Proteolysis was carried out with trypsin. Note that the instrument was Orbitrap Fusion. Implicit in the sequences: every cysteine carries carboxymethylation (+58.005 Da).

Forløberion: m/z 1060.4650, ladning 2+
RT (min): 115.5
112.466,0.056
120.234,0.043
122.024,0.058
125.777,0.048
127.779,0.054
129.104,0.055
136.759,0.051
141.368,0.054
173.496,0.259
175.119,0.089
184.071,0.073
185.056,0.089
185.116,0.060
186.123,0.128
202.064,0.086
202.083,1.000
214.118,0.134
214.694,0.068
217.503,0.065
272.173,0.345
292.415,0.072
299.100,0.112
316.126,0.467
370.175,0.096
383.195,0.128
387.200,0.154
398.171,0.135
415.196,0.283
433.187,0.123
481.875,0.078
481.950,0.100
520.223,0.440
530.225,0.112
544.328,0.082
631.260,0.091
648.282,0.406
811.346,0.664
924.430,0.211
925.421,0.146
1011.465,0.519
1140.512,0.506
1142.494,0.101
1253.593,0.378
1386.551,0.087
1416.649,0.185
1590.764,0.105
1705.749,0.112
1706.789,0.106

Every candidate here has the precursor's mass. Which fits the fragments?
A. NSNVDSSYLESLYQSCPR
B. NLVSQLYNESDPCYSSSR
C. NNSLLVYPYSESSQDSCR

The answer is A. How many b and y ions does each candidate match? 16 for A, 1 for B and 2 for C.

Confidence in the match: 0.99
What each peak is: {"175.119": "y1", "184.071": "b2-H2O", "185.056": "b2-NH3", "186.123": "internal-NV-CO", "202.083": "b2", "214.118": "internal-NV", "272.173": "y2", "299.100": "b3-NH3", "316.126": "b3", "387.200": "a4", "398.171": "b4-NH3", "415.196": "b4", "433.187": "y3", "520.223": "y4", "530.225": "b5", "631.260": "y5-NH3", "648.282": "y5", "811.346": "y6", "924.430": "y7", "1011.465": "y8", "1140.512": "y9", "1253.593": "y10", "1416.649": "y11", "1705.749": "y14"}